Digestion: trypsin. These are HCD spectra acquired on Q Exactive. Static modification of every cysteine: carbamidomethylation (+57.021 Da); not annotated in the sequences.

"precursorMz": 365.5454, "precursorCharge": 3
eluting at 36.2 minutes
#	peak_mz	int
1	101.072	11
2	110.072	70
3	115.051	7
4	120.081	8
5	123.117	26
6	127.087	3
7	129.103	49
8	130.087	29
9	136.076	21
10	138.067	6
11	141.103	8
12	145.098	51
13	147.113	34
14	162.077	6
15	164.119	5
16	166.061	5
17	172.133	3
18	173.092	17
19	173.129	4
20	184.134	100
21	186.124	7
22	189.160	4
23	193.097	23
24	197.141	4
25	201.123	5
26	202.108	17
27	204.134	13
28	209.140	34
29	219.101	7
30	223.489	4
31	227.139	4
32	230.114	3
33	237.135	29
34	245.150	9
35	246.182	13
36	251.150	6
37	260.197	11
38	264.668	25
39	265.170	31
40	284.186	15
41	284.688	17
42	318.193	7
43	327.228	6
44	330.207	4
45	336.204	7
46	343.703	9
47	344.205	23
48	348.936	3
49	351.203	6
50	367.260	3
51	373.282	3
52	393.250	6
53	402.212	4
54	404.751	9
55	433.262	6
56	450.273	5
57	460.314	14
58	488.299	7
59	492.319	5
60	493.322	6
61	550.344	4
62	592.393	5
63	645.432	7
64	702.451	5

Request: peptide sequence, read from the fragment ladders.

The precursor ion (m/z 365.5454, charge 3+) has a neutral mass of 1093.614 Da.

y series read C-terminus first; origin at water plus a proton (19.018):
y1 147.113: +128.095 = K
y2 260.197: +113.084 = L/I
y3 373.282: +113.085 = L/I
y4 460.314: +87.032 = S
y 702.451: +242.137 = maybe E + L/I, or K + N; order not shown
What is left from the last y ion to MH+: 392.17 = residues not identified by this step

b series, N-terminal residue first, counted from a proton (1.007):
b2 173.092: +172.085 = maybe A + T; order not shown
b3 230.114: +57.022 = G

Across the two ladders, b 230.114 to the complement of y 702.451: 163.06 = Y

Together the steps give [gap 172.085]GY[gap 242.137]SLLK, with each open stretch written as its mass. I and L are not distinguished.

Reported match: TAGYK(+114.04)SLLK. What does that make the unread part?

TA accounts for the 172.085 gap (calc. 172.085).
K(+114.04) accounts for the 242.137 gap (calc. 242.138).
Calculated mass 1093.613 Da; observed 1093.614 Da.

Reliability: 0.99
Marked peaks: 147.113 [y1 +K]; 260.197 [y2 +L]; 373.282 [y3 +L]; 460.314 [y4 +S]; 702.451 [y5 +K(+114.04)]; 433.262 [y6(2+) +Y]; 173.092 [b2 +TA]; 230.114 [b3 +G]; 129.103 [y1-H2O]; 130.087 [y1-NH3]; 145.098 [a2]; 136.076 [Y immonium]